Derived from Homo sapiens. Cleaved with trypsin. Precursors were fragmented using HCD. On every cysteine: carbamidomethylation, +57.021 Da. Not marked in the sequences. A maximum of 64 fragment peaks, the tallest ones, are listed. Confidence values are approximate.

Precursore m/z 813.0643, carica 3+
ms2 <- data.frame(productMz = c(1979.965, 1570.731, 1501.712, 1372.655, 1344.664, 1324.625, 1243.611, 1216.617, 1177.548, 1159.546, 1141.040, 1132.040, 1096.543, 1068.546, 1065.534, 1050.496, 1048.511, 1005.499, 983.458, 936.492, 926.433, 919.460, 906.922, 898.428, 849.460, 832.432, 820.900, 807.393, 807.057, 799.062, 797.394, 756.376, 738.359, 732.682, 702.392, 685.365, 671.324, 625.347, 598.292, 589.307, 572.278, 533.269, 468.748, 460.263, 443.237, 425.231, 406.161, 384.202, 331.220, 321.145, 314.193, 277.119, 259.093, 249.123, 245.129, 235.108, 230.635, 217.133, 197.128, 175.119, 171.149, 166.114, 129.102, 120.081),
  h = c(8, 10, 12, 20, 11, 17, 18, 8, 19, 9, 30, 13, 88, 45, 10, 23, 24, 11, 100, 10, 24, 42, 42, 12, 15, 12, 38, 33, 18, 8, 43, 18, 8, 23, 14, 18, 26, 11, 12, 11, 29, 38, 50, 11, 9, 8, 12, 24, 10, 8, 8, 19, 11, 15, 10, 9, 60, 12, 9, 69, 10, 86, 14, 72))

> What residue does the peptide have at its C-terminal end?
The residue is arginine (R).

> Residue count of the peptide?
The peptide is 20 residues long.

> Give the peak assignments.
{"F immonium": 120.081, "y2++": 166.114, "y1": 175.119, "a2": 197.128, "internal PF-CO": 217.133, "y3++": 230.635, "internal SF": 235.108, "internal PF": 245.129, "internal FE-CO": 249.123, "internal EE": 259.093, "internal FE": 277.119, "y2-NH3": 314.193, "y2": 331.220, "internal FEE": 406.161, "y6++": 425.231, "y3-NH3": 443.237, "y3": 460.263, "y7++": 468.748, "y8++": 533.269, "y4-NH3": 572.278, "y4": 589.307, "b5": 625.347, "y10++": 671.324, "y5-NH3": 685.365, "y5": 702.392, "y18+++": 738.359, "y12++": 756.376, "b7": 797.394, "precursor-H2O+++": 807.057, "precursor-NH3+++": 807.393, "y13++": 820.900, "y6-NH3": 832.432, "y6": 849.460, "y15++": 906.922, "y7-NH3": 919.460, "b8": 926.433, "y7": 936.492, "b9": 983.458, "y8-NH3": 1048.511, "y8": 1065.534, "a10": 1068.546, "b10": 1096.543, "b19++": 1132.040, "y9-NH3": 1177.548, "b11": 1243.611, "y10-NH3": 1324.625, "a12": 1344.664, "b12": 1372.655, "b13": 1501.712, "b14-H2O": 1570.731}

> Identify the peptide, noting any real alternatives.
{"[Gln->pyro-Glu]-QLPFRGDEGIFEESFIEERR": "confident"}